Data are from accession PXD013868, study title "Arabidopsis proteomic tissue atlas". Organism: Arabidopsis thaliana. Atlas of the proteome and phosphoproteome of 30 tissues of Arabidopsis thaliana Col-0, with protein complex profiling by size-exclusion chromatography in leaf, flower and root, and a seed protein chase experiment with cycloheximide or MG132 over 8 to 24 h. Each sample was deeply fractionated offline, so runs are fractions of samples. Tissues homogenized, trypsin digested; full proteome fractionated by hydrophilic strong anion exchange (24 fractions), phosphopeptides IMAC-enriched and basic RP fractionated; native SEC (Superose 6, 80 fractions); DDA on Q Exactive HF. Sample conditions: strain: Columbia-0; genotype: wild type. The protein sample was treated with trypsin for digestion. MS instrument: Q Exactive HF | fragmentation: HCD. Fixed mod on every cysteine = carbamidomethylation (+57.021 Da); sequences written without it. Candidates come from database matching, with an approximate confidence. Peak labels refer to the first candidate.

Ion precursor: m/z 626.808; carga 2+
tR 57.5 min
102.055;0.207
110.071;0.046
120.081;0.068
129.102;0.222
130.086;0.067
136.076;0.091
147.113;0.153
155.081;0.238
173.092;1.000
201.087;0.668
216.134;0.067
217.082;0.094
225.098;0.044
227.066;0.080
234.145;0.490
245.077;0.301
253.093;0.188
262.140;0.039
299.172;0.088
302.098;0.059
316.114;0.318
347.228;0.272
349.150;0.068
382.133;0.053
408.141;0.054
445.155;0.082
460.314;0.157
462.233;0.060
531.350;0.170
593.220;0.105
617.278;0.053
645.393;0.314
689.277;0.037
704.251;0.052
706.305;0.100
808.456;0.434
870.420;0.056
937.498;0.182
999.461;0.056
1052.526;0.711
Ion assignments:
147.113: y(1) +K
234.145: y(2) +S
347.228: y(3) +I
460.314: y(4) +L
531.350: y(5) +A
645.393: y(6) +N
808.456: y(7) +Y
937.498: y(8) +E
1052.526: y(9) +D
201.087: b(2) +AE
316.114: b(3) +D
445.155: b(4) +E
129.102: y(1)-H2O
130.086: y(1)-NH3
216.134: y(2)-H2O
704.251: b(6)-H2O
173.092: a(2)
217.082: internal-ED-CO
227.066: internal-ED-H2O
245.077: internal-ED
299.172: internal-NAL
349.150: internal-YNA
408.141: internal-DEY
462.233: internal-YNAL
102.055: immonium E
136.076: immonium Y
Best candidate: AEDEYNALISK [99%]
PTMs: none
Elemental formula: C54H85N13O21
Intensity explained: 85%
Bond coverage: 9 of 10
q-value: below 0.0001
Measured neutral mass: 1251.601 Da